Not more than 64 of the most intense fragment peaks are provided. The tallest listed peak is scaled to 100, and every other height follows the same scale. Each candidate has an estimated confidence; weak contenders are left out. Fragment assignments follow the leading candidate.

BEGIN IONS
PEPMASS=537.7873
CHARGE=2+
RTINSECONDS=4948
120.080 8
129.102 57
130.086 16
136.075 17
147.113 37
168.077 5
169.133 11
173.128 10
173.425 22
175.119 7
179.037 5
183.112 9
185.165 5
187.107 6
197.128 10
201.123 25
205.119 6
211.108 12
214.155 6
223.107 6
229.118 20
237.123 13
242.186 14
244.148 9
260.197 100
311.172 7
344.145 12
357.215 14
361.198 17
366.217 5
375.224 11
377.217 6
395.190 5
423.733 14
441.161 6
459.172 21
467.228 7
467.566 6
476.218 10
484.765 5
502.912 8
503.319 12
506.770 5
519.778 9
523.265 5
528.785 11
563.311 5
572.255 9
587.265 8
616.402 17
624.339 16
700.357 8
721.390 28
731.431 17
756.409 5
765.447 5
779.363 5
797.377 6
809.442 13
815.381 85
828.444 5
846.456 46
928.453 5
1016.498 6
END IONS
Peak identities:
129.102  y1-H2O
130.086  y1-NH3
147.113  y1
201.123  a2
211.108  b2-H2O
229.118  b2
242.186  y2-H2O
260.197  y2
344.145  b3
357.215  y3-H2O
366.217  y6²⁺
375.224  y3
423.733  y7²⁺
441.161  b4-H2O
459.172  b4
503.319  y4
528.785  p-H2O²⁺
572.255  b5
616.402  y5
700.357  b6
731.431  y6
797.377  b7-H2O
815.381  b7
828.444  y7-H2O
846.456  y7
928.453  b8
Rank 1: (+27.99)-TVDDLKDLK (65%); T(+27.99)VDDLKDLK (20%); something unlisted (15%)
The doubt is over which residue is modified.
Observed mass: 1073.560 Da

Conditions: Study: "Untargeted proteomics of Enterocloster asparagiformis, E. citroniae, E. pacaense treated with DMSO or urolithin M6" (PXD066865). Sample details: material: cell lysate; treatment: vehicle (DMSO); time: 4 h. Digestion enzyme: trypsin. The mass spectrometer was Orbitrap Fusion.